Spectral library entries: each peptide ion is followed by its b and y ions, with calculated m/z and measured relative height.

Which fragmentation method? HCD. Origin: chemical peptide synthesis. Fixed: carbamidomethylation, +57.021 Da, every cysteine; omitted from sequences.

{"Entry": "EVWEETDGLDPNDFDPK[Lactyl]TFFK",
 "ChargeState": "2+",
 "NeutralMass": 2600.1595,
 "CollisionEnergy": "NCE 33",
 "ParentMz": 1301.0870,
 "mass_to_charge": [147.11, 229.12, 294.18, 415.20, 441.25, 542.30, 544.24, 673.28, 742.41, 839.47, 946.38, 954.49, 1101.56, 1216.59, 1427.68, 1542.71, 1712.82],
 "int": [66, 79, 123, 95, 109, 139, 79, 41, 52, 1000, 44, 116, 93, 56, 463, 72, 36],
 "ann": ["y1", "b2", "y2", "b3", "y3", "y4", "b4", "b5", "y5", "y6", "b8", "y7", "y8", "y9", "y11", "y12", "y14"]}

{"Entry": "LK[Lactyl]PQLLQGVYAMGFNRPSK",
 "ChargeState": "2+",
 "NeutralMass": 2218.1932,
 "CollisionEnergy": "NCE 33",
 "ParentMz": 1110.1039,
 "mass_to_charge": [147.11, 314.21, 601.34, 805.43, 840.95, 936.47, 945.01, 953.50, 1007.51, 1170.57, 1269.64, 1326.66, 1454.72, 1567.80, 1680.89, 1906.00],
 "int": [169, 290, 78, 231, 76, 155, 90, 304, 332, 597, 160, 1000, 816, 589, 284, 506],
 "ann": ["y1", "b2", "y5", "y7", "y15^2", "y8", "b16^2", "y17^2", "y9", "y10", "y11", "y12", "y13", "y14", "y15", "y17"]}

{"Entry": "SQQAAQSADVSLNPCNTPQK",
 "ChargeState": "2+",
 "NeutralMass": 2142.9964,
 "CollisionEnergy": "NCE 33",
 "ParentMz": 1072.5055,
 "mass_to_charge": [147.11, 216.10, 344.16, 372.22, 415.19, 844.40, 958.44, 1158.56, 1257.63],
 "int": [111, 287, 383, 248, 333, 1000, 413, 315, 170],
 "ann": ["y1", "b2", "b3", "y3", "b4", "y7", "y8", "y10", "y11"]}

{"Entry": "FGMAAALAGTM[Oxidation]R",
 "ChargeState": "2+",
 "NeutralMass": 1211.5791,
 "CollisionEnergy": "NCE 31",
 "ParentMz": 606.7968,
 "mass_to_charge": [175.12, 205.10, 336.14, 423.20, 478.21, 480.22, 549.25, 551.26, 664.34, 735.38, 806.42, 877.46, 1008.50, 1065.52],
 "int": [1000, 449, 451, 102, 183, 644, 173, 792, 529, 523, 534, 545, 158, 40],
 "ann": ["y1", "b2", "b3", "y3", "b5", "y4", "b6", "y5", "y6", "y7", "y8", "y9", "y10", "y11"]}

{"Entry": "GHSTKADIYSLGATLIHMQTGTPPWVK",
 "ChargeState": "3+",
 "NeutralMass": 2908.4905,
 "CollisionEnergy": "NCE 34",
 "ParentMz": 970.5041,
 "mass_to_charge": [147.11, 443.25, 582.30, 697.33, 701.85, 727.41, 758.39, 810.41, 973.47, 1013.54, 1142.57, 1402.70, 1515.78],
 "int": [487, 108, 132, 576, 421, 41, 76, 164, 149, 71, 59, 1000, 319],
 "ann": ["y1", "y8^2", "b6", "b7", "b14^2", "y6", "b15^2", "b8", "b9", "y9", "b22^2", "b14", "b15"]}

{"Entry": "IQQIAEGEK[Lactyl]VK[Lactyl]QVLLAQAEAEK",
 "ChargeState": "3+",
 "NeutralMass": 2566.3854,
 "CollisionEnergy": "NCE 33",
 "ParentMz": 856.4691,
 "mass_to_charge": [147.11, 242.15, 276.16, 347.19, 370.21, 476.24, 483.29, 547.27, 554.33, 675.33, 683.37, 684.87, 740.39, 746.37, 798.44, 859.45, 869.44, 972.54, 1069.55, 1071.60, 1168.62, 1199.66, 1368.74, 1399.78, 1496.80, 1498.85],
 "int": [133, 567, 119, 234, 615, 212, 219, 321, 129, 302, 270, 27, 48, 902, 51, 837, 180, 1000, 239, 538, 318, 440, 34, 355, 27, 71],
 "ann": ["y1", "b2", "y2", "y3", "b3", "y4", "b4", "y5", "b5", "y6", "b6", "b11^2", "b7", "y7", "b13^2", "y8", "b8", "y9", "b9", "y10", "b10", "y11", "b11", "y12", "b12", "y13"]}

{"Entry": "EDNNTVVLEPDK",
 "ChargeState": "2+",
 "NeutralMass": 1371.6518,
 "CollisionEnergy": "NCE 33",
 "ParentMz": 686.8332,
 "mass_to_charge": [147.11, 245.08, 262.14, 359.12, 359.19, 473.16, 488.24, 574.21, 601.32, 673.28, 700.39, 799.46, 900.50, 1014.55, 1128.59],
 "int": [126, 83, 97, 32, 1000, 18, 123, 36, 216, 13, 416, 277, 153, 51, 36],
 "ann": ["y1", "b2", "y2", "b3", "y3", "b4", "y4", "b5", "y5", "b6", "y6", "y7", "y8", "y9", "y10"]}

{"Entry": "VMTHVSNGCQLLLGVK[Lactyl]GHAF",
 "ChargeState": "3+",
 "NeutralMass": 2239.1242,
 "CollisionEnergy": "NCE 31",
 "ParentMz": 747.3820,
 "mass_to_charge": [166.09, 231.12, 237.12, 316.16, 332.16, 374.18, 385.19, 394.21, 413.70, 431.20, 450.75, 469.22, 493.71, 568.29, 631.32, 655.32, 727.37, 730.39, 769.37, 787.41, 826.39, 886.46, 900.49, 954.99, 1013.58, 1071.04, 1126.66, 1254.72],
 "int": [67, 155, 20, 109, 59, 288, 10, 41, 16, 593, 174, 234, 24, 353, 393, 97, 99, 326, 210, 1000, 77, 45, 729, 26, 469, 81, 104, 8],
 "ann": ["y1", "b2", "y2", "y5^2", "b3", "y3", "b7^2", "y7^2", "b8^2", "y4", "y8^2", "b4", "b9^2", "b5", "y5", "b6", "b13^2", "y6", "b7", "y7", "b8", "y16^2", "y8", "y17^2", "y9", "y19^2", "y10", "y11"]}

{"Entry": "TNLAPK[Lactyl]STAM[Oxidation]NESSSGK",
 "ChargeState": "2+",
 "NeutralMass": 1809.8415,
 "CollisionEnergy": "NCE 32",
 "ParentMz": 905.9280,
 "mass_to_charge": [147.11, 204.13, 216.10, 291.17, 329.18, 378.20, 400.22, 465.23, 497.27, 514.22, 552.27, 594.27, 657.80, 706.32, 708.32, 741.84, 855.35, 885.47, 926.39, 956.50, 1027.44, 1114.47, 1314.58, 1411.64, 1482.67],
 "int": [26, 13, 1000, 71, 741, 54, 168, 48, 3, 4, 7, 17, 4, 639, 56, 51, 55, 4, 58, 16, 55, 190, 11, 398, 28],
 "ann": ["y1", "y2", "b2", "y3", "b3", "y4", "b4", "y5", "b5", "y10^2", "b10^2", "y6", "y12^2", "y13^2", "y7", "y14^2", "y8", "b8", "y9", "b9", "y10", "y11", "y12", "y13", "y14"]}

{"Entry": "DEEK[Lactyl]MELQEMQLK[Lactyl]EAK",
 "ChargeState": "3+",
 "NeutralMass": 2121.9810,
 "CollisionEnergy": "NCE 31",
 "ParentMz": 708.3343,
 "mass_to_charge": [147.11, 218.15, 245.08, 347.19, 460.25, 547.31, 574.24, 645.34, 660.39, 705.28, 709.86, 788.45, 834.32, 875.44, 919.49, 939.96, 947.40, 1048.53, 1176.59],
 "int": [79, 1000, 38, 26, 51, 20, 33, 11, 58, 5, 11, 37, 40, 22, 23, 23, 10, 41, 5],
 "ann": ["y1", "y2", "b2", "y3", "y7^2", "y4", "b4", "y10^2", "y5", "b5", "y11^2", "y6", "b6", "y13^2", "y7", "y14^2", "b7", "y8", "y9"]}

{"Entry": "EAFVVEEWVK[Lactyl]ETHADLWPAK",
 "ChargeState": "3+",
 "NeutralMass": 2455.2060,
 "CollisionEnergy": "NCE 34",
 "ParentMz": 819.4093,
 "mass_to_charge": [147.11, 201.09, 218.15, 315.20, 348.16, 447.22, 501.28, 614.37, 675.33, 684.35, 729.39, 733.89, 800.43, 826.93, 891.45, 937.49, 955.97, 1005.50, 1038.54, 1055.04, 1089.53, 1167.58, 1289.64, 1367.70, 1466.76, 1652.84],
 "int": [266, 461, 137, 1000, 347, 96, 133, 82, 20, 164, 64, 109, 86, 78, 56, 100, 55, 87, 150, 25, 20, 215, 20, 275, 114, 31],
 "ann": ["y1", "b2", "y2", "y3", "b3", "b4", "y4", "y5", "b6", "y11^2", "y6", "y12^2", "y7", "y13^2", "y14^2", "y8", "y15^2", "y16^2", "y9", "y17^2", "b9", "y10", "b10", "y11", "y12", "y13"]}

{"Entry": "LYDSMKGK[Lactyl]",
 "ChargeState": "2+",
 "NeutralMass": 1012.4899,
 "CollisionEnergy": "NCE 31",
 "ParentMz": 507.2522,
 "mass_to_charge": [219.13, 276.16, 277.15, 392.18, 404.25, 535.29, 610.25, 622.32, 737.35, 738.35, 900.41],
 "int": [11, 24, 92, 68, 215, 109, 15, 191, 528, 1000, 122],
 "ann": ["y1", "y2", "b2", "b3", "y3", "y4", "b5", "y5", "y6", "b6", "y7"]}

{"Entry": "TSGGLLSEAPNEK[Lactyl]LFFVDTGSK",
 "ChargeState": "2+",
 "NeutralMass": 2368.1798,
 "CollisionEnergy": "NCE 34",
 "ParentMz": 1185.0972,
 "mass_to_charge": [147.11, 189.09, 234.14, 291.17, 303.13, 392.21, 416.21, 507.24, 606.31, 753.38, 900.45, 1013.53, 1553.78],
 "int": [419, 144, 215, 381, 441, 751, 454, 649, 520, 1000, 672, 313, 711],
 "ann": ["y1", "b2", "y2", "y3", "b4", "y4", "b5", "y5", "y6", "y7", "y8", "y9", "y13"]}

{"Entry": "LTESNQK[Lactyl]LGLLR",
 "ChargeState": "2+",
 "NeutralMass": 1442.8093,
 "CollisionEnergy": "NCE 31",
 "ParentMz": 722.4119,
 "mass_to_charge": [175.12, 215.14, 288.20, 344.18, 401.29, 431.21, 437.22, 450.29, 458.31, 507.31, 545.26, 550.82, 571.39, 578.81, 615.35, 665.87, 673.32, 771.51, 873.43, 899.57, 986.52, 1013.61, 1100.64, 1229.68, 1269.70, 1330.73],
 "int": [444, 463, 306, 70, 187, 108, 14, 23, 1000, 24, 30, 53, 822, 5, 49, 37, 54, 557, 37, 362, 46, 344, 632, 471, 2, 119],
 "ann": ["y1", "b2", "y2", "b3", "y3", "b4", "b7^2", "y7^2", "y4", "y8^2", "b5", "y9^2", "y5", "b10^2", "y10^2", "y11^2", "b6", "y6", "b7", "y7", "b8", "y8", "y9", "y10", "b11", "y11"]}